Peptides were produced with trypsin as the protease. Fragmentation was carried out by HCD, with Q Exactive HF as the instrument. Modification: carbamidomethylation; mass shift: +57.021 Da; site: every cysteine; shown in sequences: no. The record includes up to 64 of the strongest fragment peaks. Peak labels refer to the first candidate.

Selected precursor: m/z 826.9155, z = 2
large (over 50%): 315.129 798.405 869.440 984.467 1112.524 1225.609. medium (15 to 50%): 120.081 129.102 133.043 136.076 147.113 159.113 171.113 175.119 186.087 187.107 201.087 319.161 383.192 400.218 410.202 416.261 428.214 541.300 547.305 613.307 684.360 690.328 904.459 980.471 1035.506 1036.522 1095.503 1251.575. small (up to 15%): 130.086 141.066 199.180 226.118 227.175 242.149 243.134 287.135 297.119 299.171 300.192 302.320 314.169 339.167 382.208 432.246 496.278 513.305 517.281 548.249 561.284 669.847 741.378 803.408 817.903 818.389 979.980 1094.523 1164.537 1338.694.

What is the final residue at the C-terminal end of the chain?
Arginine, R.

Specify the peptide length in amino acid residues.
17 amino acid residues.

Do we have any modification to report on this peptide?
No, nothing to report.

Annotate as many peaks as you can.
y1 (175.119), y4 (416.261), y5 (547.305), y6 (684.360), y7 (741.378), y8 (798.405), y9 (869.440), y10 (984.467), y11 (1112.524), y12 (1225.609), y12^2+ (613.307), y13 (1338.694), y13^2+ (669.847), b3 (186.087), b4 (315.129), b5 (428.214), b6 (541.300), y11-H2O (1094.523), y11-NH3 (1095.503), y11-NH3^2+ (548.249), b4-H2O (297.119), b5-H2O (410.202), a4 (287.135), a5 (400.218), a6 (513.305), parent-H2O^2+ (817.903), int LL-CO (199.180), int AE (201.087), int LL (227.175), int LQ (242.149), int EL (243.134), int AEL (314.169)

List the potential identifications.
GGAELLQDAGGHMGALR, probability 0.99

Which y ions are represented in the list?
y1, y4, y5, y6, y7, y8, y9, y10, y11, y12 and y13.

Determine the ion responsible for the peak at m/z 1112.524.
It is y11 at m/z 1112.524: the last 11 residues (QDAGGHMGALR), charge 1+.